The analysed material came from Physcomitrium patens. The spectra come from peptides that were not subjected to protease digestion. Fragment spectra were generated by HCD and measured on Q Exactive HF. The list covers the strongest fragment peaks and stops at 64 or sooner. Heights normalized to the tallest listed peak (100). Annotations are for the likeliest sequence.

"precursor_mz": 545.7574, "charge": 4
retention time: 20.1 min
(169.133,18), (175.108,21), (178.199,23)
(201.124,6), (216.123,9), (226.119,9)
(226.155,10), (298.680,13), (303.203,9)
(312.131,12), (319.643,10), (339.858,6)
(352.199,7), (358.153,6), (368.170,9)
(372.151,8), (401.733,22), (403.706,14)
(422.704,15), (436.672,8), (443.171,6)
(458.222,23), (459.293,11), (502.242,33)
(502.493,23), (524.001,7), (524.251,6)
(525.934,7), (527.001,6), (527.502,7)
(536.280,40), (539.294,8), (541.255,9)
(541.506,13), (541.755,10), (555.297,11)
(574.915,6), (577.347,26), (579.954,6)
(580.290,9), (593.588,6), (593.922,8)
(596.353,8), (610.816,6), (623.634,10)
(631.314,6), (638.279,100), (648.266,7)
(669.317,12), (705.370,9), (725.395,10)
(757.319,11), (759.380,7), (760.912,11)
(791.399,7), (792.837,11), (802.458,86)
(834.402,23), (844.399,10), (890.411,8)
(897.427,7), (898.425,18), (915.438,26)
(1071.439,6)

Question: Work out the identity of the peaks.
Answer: y(2) = 175.108; y(6) 2+ = 298.680; y(3) = 303.203; b(3) = 312.131; b(6) 2+ = 372.151; b(7) 2+ = 436.672; b(4) = 443.171; y(5) = 459.293; y(18) 4+ = 502.242; y(18) 4+ isotope = 502.493; y(19) 4+ = 524.001; y(19) 4+ isotope = 524.251; parent-H2O 4+ = 541.255; parent-NH3 4+ = 541.506; parent-NH3 4+ isotope = 541.755; y(11) 2+ = 555.297; y(16) 3+ = 579.954; y(16) 3+ isotope = 580.290; b(16) 3+ = 593.588; b(16) 3+ isotope = 593.922; y(6) = 596.353; y(12)-NH3 2+ = 610.816; y(17) 3+ = 623.634; b(11) 2+ = 648.266; b(13) 2+ = 757.319; b(14) 2+ = 792.837; b(9) = 1071.439

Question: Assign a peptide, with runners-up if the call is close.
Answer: SSHMYHEAQHSFAAHGVKVG
Confidence: near certain
Other candidates: none close